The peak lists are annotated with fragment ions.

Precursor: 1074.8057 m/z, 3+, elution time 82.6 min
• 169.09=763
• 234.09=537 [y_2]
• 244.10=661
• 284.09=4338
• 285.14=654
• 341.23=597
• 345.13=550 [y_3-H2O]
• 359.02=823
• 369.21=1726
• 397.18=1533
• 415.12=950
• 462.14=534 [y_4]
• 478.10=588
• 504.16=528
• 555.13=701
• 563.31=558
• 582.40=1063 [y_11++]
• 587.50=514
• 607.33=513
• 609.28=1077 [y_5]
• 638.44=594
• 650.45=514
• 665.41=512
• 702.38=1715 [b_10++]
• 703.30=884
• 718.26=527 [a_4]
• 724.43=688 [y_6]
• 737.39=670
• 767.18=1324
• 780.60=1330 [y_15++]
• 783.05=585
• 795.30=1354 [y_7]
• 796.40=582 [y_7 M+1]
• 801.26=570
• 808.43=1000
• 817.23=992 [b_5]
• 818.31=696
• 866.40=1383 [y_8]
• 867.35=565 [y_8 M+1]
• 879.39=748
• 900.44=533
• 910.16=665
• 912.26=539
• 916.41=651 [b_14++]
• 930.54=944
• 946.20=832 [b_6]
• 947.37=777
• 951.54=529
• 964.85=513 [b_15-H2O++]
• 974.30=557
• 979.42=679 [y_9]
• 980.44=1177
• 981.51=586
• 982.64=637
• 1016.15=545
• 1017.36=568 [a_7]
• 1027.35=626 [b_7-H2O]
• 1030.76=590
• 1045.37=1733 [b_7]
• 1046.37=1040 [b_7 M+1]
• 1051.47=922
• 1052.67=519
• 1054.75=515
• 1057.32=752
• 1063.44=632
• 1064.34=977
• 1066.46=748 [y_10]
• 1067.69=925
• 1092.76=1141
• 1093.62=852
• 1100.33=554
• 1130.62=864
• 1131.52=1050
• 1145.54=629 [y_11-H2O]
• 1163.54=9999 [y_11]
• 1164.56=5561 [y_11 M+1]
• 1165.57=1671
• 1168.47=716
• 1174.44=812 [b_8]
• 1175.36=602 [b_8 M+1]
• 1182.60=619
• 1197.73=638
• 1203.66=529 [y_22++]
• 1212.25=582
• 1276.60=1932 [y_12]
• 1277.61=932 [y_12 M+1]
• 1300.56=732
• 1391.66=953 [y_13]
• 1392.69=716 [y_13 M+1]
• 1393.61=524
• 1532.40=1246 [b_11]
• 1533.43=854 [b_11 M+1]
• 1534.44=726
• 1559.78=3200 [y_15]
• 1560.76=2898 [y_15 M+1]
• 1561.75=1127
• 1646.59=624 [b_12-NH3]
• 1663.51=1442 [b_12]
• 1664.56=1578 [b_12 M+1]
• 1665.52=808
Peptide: SHC(gsh)IAEVENDEMPADLPSLAADFVESK
Estimated confidence: moderate, 80%
Measured neutral mass: 3221.395 Da

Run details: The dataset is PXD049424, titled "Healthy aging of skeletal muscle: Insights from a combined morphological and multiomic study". Organism(s): Homo sapiens. Digest: trypsin. Spectra from Orbitrap Fusion Lumos, fragmentation method HCD. The fragment scans are low resolution (about ±0.5 m/z).